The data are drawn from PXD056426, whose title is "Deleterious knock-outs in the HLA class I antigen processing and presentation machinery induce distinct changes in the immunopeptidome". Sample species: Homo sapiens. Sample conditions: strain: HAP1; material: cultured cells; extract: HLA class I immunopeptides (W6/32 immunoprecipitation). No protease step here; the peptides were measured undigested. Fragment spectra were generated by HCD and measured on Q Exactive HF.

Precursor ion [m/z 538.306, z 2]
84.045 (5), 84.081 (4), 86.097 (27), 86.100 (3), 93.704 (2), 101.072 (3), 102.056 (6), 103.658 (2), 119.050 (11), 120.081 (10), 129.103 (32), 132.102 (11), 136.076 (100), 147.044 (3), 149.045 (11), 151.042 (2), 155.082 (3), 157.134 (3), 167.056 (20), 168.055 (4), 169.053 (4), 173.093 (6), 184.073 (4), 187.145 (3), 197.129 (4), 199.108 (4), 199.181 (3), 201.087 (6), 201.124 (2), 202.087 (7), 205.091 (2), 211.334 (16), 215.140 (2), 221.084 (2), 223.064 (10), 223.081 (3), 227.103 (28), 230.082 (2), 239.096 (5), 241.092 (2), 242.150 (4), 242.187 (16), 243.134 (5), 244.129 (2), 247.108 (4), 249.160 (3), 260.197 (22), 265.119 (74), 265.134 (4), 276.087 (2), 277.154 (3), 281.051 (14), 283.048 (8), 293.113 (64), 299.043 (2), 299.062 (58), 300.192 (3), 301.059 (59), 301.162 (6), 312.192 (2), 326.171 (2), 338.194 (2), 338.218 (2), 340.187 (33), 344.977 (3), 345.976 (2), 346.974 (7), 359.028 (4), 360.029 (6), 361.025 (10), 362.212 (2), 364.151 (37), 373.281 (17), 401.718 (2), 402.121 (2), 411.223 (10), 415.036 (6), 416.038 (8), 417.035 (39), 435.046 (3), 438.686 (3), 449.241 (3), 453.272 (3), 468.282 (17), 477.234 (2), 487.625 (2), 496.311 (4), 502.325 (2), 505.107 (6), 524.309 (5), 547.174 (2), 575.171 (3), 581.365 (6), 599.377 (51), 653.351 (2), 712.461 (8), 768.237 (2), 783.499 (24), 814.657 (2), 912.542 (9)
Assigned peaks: 84.045 immonium E-H2O; 84.081 immonium K-NH3; 86.097 immonium L/I; 102.056 immonium E; 132.102 y1; 136.076 immonium Y; 173.093 internal-EA-CO; 199.108 internal-PE-CO; 201.087 internal-EA; 215.140 internal-EL-CO; 227.103 internal-PE; 242.187 y2-H2O; 243.134 internal-EL; 260.197 y2; 265.119 a2; 293.113 b2; 300.192 y5++; 340.187 internal-LPE; 364.151 b3; 373.281 y3; 411.223 internal-EALP; 449.241 a4; 453.272 internal-LPEL; 468.282 internal-PELK; 477.234 b4; 502.325 y4; 581.365 y5-H2O; 599.377 y5; 712.461 y6; 783.499 y7; 912.542 y8
Candidates:
1. YEALPELKL [99%]
Mods: none | Matched intensity: 56% | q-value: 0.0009 | From protein: Glycogen phosphorylase, liver form (PYGL, P06737) | Protein positions: 733-741 | Order taken from the database: none